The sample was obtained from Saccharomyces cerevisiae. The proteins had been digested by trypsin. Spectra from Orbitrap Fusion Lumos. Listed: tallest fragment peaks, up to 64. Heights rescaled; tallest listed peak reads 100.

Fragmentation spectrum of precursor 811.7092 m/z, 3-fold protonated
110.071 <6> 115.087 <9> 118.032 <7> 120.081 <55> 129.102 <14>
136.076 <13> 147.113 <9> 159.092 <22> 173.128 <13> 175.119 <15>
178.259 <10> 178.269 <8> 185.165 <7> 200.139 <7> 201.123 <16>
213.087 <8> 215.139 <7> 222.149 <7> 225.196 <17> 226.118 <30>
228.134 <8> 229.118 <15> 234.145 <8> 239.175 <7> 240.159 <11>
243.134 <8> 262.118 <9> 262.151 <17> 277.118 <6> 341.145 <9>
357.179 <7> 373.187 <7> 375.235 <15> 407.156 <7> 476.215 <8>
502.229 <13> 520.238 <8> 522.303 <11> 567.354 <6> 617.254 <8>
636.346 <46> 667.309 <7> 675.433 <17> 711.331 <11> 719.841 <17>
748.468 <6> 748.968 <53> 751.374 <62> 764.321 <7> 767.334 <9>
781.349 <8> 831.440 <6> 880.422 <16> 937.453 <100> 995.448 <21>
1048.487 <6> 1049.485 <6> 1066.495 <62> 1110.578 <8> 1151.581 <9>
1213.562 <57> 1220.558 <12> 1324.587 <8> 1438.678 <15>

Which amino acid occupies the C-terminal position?
Arginine [R].

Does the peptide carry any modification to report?
No reportable modification.

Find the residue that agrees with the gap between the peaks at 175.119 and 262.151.
Between the peaks lies a gap of 87.032, matching serine (S), for which the residue mass is 87.032.

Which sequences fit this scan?
- LDSGFFNVDPQFEWDNFISR	99%

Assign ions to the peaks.
y7 at 937.453; y8 at 1066.495; y6 at 751.374; y9 at 1213.562; F immonium at 120.081; y5 at 636.346; int. PQ at 226.118; W immonium at 159.092; b9 at 995.448; y2 at 262.151; y11++ at 719.841; b8 at 880.422; a2 at 201.123; b2 at 229.118; y1 at 175.119; y3 at 375.235; y11 at 1438.678; b5-H2O at 502.229; b11 at 1220.558; y4 at 522.303; y11-NH3++ at 711.331; int. FN at 262.118; int. DPQ at 341.145; y10-NH3 at 1324.587; b7 at 781.349; b5 at 520.238; int. DP at 213.087; int. FNVD at 476.215; b7-NH3 at 764.321; int. DSGF at 407.156; int. PQF at 373.187; b6 at 667.309; int. FE at 277.118; y8-H2O isotope at 1049.485; y8-H2O at 1048.487

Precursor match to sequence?
The error is -0.6 ppm, given a calculated m/z of 811.7097.

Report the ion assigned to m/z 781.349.
For m/z 781.349, the assignment is b7: the first 7 residues (LDSGFFN), charge 1+.

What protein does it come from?
Phosphatidylinositol 4,5-bisphosphate-binding protein SLM1 (SLM1, P40485), residues 421 to 440.